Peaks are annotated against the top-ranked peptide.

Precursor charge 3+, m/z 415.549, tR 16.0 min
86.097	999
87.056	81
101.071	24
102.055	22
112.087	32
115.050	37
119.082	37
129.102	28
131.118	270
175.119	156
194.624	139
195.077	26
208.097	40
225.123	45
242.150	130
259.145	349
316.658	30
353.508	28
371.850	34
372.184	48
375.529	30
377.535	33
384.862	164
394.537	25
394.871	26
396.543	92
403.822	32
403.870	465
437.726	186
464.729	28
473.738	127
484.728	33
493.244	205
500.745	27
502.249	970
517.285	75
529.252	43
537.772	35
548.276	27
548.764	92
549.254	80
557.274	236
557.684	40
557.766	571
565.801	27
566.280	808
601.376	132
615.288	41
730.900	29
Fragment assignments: 175.119 (y1) | 194.624 (y3(2+)) | 517.285 (y4) | 259.145 (y4(2+)) | 316.658 (y5(2+)) | 437.726 (y6(2+)) | 502.249 (y7(2+)) | 566.280 (y8(2+)) | 242.150 (b2) | 615.288 (y5-NH3) | 493.244 (y7-H2O(2+)) | 557.274 (y8-H2O(2+)) | 557.766 (y8-NH3(2+)) | 225.123 (b2-NH3) | 86.097 (Imm-L/I) | 101.071 (Imm-Q) | 102.055 (Imm-E) | 112.087 (Imm-R-NH3)
Likeliest peptide: LQEK[+114.0429]DEGRR
How sure: near certain
Elemental formula: C49H85N19O19
Calculated monoisotopic mass: 1243.6269 Da
Backbone bonds with an ion: 7 of 8
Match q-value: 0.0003
Protein match: ATP-binding cassette sub-family G member 1 (Abcg1, Q64343)
Location: 186-194
Species: Mus musculus
Neutral mass: 1243.625 Da
Residues the ladder does not order: G7-R8

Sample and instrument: The sample under study is from Mus musculus. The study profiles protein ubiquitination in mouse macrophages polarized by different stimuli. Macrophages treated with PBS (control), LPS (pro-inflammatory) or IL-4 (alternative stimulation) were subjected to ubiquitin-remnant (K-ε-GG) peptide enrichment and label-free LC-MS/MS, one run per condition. The sample: material: macrophages; treatment: interleukin-4; extract: K-ε-GG ubiquitin remnant peptide enrichment. Protease: trypsin. Instrument and fragmentation method: Q Exactive, HCD.